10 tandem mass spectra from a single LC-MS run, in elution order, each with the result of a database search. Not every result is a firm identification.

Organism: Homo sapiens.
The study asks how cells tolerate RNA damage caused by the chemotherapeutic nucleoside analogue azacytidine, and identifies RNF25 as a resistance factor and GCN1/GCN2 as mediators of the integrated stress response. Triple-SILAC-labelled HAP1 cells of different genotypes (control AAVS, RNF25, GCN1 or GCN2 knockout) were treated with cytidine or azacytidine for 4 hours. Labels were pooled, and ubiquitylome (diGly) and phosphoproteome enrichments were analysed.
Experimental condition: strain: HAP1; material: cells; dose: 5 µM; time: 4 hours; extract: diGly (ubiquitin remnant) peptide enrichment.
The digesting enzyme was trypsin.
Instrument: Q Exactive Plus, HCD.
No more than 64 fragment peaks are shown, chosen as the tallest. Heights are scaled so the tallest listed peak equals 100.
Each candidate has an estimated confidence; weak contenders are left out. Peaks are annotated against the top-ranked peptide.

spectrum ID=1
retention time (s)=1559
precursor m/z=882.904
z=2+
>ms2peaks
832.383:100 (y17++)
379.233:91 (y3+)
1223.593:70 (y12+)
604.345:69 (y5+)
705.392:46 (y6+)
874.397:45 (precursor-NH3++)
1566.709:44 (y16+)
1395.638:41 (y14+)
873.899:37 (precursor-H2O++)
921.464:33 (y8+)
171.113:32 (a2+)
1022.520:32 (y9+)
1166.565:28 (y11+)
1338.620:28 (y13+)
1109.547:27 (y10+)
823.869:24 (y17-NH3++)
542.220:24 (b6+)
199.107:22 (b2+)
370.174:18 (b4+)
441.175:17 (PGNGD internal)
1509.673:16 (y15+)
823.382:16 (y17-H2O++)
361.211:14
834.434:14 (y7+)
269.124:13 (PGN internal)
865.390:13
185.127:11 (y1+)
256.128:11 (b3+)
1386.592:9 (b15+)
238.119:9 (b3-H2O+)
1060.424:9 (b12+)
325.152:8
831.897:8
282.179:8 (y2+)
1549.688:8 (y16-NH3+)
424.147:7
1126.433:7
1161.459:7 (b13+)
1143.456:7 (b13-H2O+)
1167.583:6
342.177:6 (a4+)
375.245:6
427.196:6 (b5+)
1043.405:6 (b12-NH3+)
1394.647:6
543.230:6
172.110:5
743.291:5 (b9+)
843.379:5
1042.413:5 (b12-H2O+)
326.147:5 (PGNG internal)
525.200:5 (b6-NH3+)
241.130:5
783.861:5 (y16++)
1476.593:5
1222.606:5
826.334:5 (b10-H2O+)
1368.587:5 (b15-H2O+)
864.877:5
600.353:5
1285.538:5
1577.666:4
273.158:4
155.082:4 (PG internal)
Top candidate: TPGNGDGGSTSETPQPPR[Label:13C(6)15N(4)]
Probability: 0.99
Protein: Mortality factor 4-like protein 1 (MORF4L1, Q9UBU8)

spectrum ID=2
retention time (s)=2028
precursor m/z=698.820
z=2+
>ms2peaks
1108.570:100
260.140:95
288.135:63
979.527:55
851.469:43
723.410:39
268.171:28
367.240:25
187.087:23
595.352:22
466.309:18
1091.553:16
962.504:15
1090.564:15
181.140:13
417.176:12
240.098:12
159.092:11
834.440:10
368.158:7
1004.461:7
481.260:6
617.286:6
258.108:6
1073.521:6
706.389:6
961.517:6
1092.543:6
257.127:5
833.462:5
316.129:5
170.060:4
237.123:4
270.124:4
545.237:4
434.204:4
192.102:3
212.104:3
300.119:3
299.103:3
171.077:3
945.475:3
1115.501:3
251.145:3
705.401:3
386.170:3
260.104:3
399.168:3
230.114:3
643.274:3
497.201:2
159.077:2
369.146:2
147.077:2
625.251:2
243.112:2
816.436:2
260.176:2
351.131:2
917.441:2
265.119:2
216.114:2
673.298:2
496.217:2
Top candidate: no peptide assigned

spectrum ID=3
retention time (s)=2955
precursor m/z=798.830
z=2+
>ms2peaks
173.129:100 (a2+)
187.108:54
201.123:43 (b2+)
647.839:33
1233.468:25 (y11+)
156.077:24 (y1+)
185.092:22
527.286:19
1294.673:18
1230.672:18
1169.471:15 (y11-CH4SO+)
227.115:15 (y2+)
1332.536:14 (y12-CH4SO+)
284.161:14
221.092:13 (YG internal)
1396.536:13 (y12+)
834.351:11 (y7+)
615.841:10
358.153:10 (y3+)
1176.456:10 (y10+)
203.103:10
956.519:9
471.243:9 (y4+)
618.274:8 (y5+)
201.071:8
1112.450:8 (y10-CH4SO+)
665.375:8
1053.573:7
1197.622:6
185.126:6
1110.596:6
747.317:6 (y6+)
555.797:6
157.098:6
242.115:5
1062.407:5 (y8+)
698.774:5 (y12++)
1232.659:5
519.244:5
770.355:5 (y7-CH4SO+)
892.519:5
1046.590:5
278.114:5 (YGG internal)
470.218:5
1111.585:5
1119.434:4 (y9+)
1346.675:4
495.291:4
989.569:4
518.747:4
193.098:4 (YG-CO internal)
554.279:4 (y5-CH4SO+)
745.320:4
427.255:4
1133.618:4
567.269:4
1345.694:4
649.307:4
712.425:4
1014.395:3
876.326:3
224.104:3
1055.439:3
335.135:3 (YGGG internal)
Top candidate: TVYGGGC[+125.0477]SEM[+15.9949]LMAH
Probability: 0.90
Protein: T-complex protein 1 subunit beta (CCT2, P78371)

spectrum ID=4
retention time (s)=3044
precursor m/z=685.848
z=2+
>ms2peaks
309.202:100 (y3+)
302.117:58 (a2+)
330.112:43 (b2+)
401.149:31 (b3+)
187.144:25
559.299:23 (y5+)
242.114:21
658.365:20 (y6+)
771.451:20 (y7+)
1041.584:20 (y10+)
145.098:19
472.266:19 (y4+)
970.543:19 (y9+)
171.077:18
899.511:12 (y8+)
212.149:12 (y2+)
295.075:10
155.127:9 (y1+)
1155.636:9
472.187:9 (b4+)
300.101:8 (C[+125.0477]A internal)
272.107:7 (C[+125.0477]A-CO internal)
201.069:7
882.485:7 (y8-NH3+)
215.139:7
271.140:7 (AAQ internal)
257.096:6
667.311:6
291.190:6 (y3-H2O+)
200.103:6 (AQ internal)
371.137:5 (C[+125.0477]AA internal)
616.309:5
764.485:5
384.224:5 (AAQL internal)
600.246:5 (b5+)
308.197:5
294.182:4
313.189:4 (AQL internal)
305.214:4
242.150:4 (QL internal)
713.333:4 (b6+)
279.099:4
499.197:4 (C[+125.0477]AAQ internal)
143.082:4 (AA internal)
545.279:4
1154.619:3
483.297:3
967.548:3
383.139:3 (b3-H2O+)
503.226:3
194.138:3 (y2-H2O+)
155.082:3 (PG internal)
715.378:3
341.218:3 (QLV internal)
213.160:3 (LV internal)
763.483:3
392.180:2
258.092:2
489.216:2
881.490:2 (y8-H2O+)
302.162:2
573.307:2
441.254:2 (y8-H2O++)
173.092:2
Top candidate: TC[+125.0477]AAQLVSYPGK[+8.0142]
Probability: 0.90
Protein: Nuclear cap-binding protein subunit 1 (NCBP1, Q09161)

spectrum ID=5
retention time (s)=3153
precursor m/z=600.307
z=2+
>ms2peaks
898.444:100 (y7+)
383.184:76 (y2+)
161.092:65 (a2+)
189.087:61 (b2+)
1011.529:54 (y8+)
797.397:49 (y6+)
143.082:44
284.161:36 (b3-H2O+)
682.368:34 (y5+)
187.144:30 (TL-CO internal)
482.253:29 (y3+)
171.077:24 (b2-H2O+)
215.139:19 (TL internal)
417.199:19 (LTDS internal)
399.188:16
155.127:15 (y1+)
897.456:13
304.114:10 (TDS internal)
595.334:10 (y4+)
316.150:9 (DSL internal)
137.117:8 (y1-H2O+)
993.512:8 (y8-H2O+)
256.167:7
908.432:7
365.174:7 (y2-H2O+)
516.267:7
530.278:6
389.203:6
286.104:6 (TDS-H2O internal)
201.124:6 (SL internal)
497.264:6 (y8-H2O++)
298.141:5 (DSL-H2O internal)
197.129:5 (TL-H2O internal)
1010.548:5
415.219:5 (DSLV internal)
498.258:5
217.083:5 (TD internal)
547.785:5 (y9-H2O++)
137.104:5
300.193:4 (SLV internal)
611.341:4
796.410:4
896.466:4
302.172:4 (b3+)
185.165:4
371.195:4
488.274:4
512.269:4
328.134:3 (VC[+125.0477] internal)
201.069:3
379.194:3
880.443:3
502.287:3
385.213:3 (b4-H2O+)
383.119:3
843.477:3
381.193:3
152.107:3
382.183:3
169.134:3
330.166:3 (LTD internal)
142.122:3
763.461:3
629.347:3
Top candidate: STLTDSLVC[+125.0477]K[+8.0142]
Probability: 0.90
Protein: Elongation factor 2 (EEF2, P13639)

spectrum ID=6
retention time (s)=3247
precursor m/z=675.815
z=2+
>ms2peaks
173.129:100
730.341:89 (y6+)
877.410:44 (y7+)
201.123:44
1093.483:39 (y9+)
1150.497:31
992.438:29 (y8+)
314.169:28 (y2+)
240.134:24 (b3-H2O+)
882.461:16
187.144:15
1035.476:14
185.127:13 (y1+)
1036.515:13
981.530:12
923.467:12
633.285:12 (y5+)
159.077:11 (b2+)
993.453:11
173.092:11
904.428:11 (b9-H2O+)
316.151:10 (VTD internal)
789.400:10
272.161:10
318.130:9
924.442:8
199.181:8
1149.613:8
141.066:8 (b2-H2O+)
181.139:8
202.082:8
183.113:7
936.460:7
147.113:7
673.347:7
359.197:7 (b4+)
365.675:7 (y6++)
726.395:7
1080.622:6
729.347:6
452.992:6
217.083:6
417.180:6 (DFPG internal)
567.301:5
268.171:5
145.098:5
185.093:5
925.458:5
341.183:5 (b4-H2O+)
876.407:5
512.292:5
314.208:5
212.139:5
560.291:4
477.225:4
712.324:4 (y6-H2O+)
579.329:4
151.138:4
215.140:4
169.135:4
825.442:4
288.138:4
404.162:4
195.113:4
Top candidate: GTVTDFPGFDER[Label:13C(6)15N(4)]
Probability: 0.99
Protein: Annexin A5 (ANXA5, P08758)

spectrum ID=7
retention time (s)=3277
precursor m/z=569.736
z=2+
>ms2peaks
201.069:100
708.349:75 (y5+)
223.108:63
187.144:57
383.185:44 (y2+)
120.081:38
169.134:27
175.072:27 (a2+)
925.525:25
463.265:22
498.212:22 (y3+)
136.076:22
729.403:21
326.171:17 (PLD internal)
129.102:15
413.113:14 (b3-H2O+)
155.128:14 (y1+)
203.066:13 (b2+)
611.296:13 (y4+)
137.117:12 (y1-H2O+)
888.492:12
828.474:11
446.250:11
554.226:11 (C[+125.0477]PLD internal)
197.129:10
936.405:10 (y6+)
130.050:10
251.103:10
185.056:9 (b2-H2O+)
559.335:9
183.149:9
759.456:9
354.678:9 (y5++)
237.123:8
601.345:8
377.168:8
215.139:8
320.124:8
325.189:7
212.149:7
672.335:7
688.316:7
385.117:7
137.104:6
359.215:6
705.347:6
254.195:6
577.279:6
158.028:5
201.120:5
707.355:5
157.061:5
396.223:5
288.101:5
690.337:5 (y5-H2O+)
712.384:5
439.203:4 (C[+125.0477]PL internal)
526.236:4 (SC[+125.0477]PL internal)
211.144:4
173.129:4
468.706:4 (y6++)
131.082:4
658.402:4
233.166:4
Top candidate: DSC[+125.0477]PLDC[+125.0477]K[+8.0142]
Probability: 0.90
Protein: Serine/arginine-rich splicing factor 3 (SRSF3, P84103)

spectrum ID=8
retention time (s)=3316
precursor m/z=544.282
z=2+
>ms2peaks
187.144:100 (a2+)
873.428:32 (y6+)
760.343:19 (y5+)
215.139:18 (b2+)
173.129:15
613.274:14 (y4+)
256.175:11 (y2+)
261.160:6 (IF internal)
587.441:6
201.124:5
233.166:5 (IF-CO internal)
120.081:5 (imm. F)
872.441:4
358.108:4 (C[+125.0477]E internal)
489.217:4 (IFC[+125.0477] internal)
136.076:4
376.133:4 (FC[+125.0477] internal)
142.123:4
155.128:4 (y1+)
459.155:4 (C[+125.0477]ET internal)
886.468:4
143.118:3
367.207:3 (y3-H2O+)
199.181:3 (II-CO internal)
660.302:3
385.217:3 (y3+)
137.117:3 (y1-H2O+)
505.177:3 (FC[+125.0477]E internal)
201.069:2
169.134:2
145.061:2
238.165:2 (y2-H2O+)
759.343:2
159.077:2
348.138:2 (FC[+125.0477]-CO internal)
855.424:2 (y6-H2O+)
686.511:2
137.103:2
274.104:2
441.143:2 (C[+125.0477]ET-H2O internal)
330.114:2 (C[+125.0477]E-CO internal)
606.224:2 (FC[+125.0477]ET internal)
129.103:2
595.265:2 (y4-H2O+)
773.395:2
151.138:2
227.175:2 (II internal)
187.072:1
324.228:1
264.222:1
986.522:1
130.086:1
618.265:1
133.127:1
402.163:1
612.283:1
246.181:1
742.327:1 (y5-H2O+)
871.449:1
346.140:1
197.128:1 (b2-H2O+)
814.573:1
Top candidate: TIIFC[+125.0477]ETK[+8.0142]
Probability: 0.90
Protein: Nucleolar RNA helicase 2 (DDX21, Q9NR30)

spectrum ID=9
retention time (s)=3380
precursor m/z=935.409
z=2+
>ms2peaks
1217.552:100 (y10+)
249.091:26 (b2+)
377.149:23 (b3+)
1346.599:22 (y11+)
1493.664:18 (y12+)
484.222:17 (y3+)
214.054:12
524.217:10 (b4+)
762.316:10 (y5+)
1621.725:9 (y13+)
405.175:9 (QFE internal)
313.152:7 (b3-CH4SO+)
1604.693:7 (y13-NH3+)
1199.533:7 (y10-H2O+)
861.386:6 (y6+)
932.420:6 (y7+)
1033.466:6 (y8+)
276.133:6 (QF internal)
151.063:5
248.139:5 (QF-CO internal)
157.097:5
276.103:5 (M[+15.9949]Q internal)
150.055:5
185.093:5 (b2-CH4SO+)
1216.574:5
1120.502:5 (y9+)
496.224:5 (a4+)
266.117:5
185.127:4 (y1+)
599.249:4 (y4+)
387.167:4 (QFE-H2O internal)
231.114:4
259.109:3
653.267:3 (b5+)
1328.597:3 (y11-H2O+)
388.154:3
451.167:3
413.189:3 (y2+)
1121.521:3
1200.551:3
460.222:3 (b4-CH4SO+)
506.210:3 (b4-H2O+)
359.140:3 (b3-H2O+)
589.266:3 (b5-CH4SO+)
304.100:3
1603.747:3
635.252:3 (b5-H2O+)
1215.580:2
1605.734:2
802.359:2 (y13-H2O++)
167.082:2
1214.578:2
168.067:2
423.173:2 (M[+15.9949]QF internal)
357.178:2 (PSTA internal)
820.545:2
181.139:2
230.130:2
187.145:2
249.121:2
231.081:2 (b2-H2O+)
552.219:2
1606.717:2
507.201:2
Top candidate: TM[+15.9949]QFEPSTAVYDAC[+125.0477]R[+10.0083]
Probability: 0.90
Protein: Talin-2 (TLN2, Q9Y4G6)

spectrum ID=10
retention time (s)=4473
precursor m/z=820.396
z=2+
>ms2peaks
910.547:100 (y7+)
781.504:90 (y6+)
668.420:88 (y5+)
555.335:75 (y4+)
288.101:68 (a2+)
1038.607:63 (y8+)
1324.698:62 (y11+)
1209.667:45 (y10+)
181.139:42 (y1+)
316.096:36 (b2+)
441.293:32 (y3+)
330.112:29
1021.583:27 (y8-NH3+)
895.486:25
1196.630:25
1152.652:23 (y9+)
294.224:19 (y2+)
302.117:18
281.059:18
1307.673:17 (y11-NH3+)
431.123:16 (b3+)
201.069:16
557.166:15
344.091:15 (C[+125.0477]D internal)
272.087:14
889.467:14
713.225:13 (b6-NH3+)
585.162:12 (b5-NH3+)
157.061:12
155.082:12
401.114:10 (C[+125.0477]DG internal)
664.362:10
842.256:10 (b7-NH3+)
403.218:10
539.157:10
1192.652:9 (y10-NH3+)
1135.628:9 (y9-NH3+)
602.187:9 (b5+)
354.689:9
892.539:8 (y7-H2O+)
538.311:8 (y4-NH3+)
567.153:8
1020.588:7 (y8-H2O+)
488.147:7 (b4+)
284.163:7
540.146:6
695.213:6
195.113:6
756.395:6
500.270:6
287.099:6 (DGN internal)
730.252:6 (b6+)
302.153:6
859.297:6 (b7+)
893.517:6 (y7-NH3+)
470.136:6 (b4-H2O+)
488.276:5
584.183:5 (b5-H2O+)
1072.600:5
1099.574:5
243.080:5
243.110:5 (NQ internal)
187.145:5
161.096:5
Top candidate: SC[+125.0477]DGNQELLNFLR[+6.0201]
Probability: 0.90
Protein: Tyrosine-protein kinase BAZ1B (BAZ1B, Q9UIG0)